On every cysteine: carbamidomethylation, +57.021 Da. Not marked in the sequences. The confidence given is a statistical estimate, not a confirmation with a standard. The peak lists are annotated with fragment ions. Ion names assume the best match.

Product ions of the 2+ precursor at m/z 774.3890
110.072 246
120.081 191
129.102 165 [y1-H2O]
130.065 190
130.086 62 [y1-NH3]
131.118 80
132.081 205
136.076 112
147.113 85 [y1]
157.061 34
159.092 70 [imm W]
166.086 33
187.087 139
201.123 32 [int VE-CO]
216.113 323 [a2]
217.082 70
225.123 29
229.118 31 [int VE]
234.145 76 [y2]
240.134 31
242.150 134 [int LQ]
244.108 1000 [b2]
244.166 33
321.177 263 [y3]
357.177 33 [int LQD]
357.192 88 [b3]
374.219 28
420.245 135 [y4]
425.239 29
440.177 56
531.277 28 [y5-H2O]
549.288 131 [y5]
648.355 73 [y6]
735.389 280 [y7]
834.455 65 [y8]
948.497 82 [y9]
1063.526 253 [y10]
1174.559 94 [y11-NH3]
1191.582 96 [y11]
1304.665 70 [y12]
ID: GWLQDNVSVEVSSK
Conf.: near certain
Not ruled out: none found
Modifications: none | Monoisotopic mass: 1546.7627 Da | Error: +0.5 ppm | Matched intensity: 71% | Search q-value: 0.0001 | Stretches of unproven order: G1-W2

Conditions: Proteins were subjected to digestion with trypsin. The peptides were measured on Q Exactive.